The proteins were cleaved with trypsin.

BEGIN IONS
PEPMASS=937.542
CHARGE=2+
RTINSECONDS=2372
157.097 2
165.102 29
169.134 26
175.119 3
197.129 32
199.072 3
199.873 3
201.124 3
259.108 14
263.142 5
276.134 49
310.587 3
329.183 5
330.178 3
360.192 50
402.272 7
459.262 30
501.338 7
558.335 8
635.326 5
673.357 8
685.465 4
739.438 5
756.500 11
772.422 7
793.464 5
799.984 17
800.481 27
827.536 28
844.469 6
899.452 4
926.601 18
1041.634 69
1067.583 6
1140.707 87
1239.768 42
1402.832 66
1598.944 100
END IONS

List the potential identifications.
#1 FQPVYVVDVAAAIVAALK (99%)

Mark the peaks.
- internal PV-CO, 169.134
- internal PV, 197.129
- b2-NH3, 259.108
- internal VY, 263.142
- b2, 276.134
- internal PVY, 360.192
- y4, 402.272
- internal PVYV, 459.262
- y5, 501.338
- b5, 635.326
- internal PVYVVD, 673.357
- y7, 685.465
- y8, 756.500
- y16²⁺, 799.984
- y16²⁺ 13C, 800.481
- y9, 827.536
- y10, 926.601
- y11, 1041.634
- y12, 1140.707
- y13, 1239.768
- y14, 1402.832
- y16, 1598.944

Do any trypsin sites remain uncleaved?
It has none.

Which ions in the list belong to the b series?
b2 and b5.